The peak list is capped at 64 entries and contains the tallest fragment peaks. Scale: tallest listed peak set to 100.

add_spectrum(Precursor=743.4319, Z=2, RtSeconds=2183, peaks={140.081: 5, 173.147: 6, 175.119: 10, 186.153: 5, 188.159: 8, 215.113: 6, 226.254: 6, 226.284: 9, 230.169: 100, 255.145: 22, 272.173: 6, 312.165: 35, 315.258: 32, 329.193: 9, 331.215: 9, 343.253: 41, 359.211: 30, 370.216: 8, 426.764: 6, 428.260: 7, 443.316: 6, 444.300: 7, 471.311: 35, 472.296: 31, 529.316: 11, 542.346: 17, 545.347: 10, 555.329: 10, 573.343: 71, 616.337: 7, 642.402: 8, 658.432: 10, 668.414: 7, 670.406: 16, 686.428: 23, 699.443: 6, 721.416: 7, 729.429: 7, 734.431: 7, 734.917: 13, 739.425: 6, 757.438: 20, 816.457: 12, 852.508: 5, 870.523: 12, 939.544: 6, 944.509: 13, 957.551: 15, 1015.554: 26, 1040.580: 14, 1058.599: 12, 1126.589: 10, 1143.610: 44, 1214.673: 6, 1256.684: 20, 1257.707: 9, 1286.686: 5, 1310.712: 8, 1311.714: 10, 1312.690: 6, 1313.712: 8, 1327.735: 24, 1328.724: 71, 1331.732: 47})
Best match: [+229.1629]-LQAQSLSTVGPR
Confidence: almost certain, 99%
Lower-ranked matches: none
Modified residues: a TMT 6/10/11-plex tag on the N-terminus
Precursor error: -1.4 ppm
Explained intensity: 54%
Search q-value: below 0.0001
From protein: U4/U6.U5 tri-snRNP-associated protein 1 (SART1, O43290)
Position in protein: 374-385
Interpreted peaks: y1+ 175.12, whole tag 230.17, y2-NH3+ 255.15, y2+ 272.17, y3-NH3+ 312.17, a1+ 315.26, y3+ 329.19, b1+ 343.25, y4+ 428.26, a2+ 443.32, b2+ 471.31, y5+ 529.32, b3+ 542.35, y6+ 616.34, b4+ 670.41, y7+ 729.43, prec-H2O++ 734.43, prec-NH3++ 734.92, b5-H2O+ 739.43, b5+ 757.44, y8+ 816.46, b6-H2O+ 852.51, b6+ 870.52, b7-H2O+ 939.54, y9+ 944.51, b7+ 957.55, y10+ 1015.55, b8-H2O+ 1040.58, b8+ 1058.60, y11-NH3+ 1126.59, y11+ 1143.61, b10+ 1214.67

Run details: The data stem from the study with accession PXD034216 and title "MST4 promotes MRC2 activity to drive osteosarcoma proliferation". Sample species: Homo sapiens. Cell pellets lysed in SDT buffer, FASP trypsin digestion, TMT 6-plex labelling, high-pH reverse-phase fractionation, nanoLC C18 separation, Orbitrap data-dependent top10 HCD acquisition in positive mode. Recorded for this sample: strain: SaOS-2; material: osteosarcoma cells; tmt mix: MST4 overexpression and empty vector control, three replicates each. The digest was prepared with trypsin. MS2 spectra: HCD, acquired on Orbitrap Fusion.